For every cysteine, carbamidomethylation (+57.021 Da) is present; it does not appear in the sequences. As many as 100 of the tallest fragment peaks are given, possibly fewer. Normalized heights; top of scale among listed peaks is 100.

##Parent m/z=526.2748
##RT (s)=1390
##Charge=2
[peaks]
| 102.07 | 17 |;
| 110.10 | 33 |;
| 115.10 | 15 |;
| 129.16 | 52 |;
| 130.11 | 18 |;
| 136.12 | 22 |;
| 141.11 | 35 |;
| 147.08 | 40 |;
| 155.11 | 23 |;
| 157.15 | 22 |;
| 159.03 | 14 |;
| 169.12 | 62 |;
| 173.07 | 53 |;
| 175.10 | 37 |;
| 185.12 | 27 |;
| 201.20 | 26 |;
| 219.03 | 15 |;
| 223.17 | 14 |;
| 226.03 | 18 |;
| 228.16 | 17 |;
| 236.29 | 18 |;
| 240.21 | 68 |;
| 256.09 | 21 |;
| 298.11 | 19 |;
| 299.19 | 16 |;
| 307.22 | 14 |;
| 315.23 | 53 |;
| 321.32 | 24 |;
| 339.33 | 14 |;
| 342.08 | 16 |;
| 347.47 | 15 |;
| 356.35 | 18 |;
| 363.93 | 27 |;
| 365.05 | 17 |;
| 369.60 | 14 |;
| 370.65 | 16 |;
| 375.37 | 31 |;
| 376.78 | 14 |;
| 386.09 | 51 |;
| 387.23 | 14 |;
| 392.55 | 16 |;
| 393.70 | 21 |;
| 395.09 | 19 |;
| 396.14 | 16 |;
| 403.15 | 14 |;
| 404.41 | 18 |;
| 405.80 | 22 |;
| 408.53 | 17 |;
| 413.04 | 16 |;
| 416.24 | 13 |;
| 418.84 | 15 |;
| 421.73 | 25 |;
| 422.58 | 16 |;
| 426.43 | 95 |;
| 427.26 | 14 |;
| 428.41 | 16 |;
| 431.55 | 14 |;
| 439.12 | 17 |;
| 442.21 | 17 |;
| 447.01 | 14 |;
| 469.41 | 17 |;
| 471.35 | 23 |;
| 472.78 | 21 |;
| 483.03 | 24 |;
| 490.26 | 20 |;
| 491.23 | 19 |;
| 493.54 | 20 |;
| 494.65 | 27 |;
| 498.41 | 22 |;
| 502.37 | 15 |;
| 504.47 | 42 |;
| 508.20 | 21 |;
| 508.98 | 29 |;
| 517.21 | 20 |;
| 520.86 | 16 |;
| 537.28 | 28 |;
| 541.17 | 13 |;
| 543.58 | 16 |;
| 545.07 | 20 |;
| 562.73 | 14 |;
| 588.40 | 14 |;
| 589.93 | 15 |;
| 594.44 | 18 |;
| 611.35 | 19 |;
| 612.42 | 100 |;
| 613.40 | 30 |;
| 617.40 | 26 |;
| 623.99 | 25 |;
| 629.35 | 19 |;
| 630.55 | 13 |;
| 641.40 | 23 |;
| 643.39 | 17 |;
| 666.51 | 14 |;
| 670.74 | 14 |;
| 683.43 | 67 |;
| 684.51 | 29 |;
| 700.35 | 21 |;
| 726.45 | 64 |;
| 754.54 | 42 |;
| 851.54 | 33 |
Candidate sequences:
* AEPAAPQ(+0.98)APAK (prob. 0.95)
Modifications: deamidation on Q7
Molecular formula: C46H74N12O16
Error: +0.4 ppm
Matched intensity: 27%
Backbone bonds with an ion: 7 of 10
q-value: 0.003
Protein's organism: Mus musculus
Measured neutral mass: 1050.535 Da
Peak assignments: y1-H2O 129.16, y1 147.08, a2 173.07, b2 or y2-NH3 201.20, b3 298.11, y3 315.23, y9^2 426.43, b6 537.28, y6 612.42, y6 M+1 613.40, y7 683.43, y7 M+1 684.51, y8 754.54, y9 851.54

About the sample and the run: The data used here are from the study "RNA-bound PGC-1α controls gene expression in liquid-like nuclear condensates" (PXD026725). Taxon: Mus musculus. The enzyme used for digestion was trypsin. The fragment scans are low resolution (about ±0.5 m/z).